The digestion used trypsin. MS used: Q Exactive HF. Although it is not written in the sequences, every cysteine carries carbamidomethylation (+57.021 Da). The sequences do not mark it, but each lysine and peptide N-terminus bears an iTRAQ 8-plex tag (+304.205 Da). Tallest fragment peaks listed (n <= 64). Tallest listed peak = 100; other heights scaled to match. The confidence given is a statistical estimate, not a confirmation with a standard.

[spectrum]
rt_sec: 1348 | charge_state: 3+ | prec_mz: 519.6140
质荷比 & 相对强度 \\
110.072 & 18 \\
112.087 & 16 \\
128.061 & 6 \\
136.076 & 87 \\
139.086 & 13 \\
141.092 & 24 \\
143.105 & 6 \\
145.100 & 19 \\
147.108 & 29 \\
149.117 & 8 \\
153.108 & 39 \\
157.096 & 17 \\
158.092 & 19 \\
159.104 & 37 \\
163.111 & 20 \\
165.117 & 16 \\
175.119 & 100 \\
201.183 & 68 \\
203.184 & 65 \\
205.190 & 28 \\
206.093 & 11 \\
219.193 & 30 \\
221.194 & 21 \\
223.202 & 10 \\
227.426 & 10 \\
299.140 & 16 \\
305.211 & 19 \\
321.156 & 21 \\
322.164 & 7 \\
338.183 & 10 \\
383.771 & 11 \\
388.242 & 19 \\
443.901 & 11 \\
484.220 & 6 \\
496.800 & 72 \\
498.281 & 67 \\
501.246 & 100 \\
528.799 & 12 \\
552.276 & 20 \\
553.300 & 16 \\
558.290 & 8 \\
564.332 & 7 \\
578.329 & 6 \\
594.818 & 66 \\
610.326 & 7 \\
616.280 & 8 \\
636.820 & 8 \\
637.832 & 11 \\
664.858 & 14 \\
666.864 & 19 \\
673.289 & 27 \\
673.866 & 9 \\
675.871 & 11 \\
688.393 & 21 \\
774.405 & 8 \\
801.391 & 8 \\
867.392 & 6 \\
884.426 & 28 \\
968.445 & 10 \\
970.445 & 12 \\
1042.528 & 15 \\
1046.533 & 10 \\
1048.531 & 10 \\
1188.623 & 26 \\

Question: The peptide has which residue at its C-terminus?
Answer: Arginine, symbol R.

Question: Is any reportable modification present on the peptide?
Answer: Yes. To report: oxidation on M1.

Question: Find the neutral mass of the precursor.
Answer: 1555.820 Da [(m/z − 1.00728) × 3].

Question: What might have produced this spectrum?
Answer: M[Oxidation]KGDYYR (99%)

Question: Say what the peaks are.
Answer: 112.087 R-NH3 immonium | 136.076 Y immonium | 158.092 y1-NH3 | 175.119 y1 | 305.211 whole tag | 321.156 y2-NH3 | 338.183 y2 | 484.220 y3-NH3 | 498.281 parent-CH4SO+++ | 501.246 y3 | 528.799 b4++ | 553.300 y6++ | 610.326 b5++ | 616.280 y4 | 673.289 y5

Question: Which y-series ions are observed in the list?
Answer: y1, y2, y3, y4, y5 and y6.

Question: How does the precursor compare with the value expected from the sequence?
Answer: The m/z calculates to 519.6166, so the error is -4.9 ppm.

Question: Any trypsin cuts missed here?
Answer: 1 left uncut: after K2.

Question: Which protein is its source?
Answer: 14-3-3 domain-containing protein (A0A8C2ND10), residues 123 to 129 (shared; other genes: 7).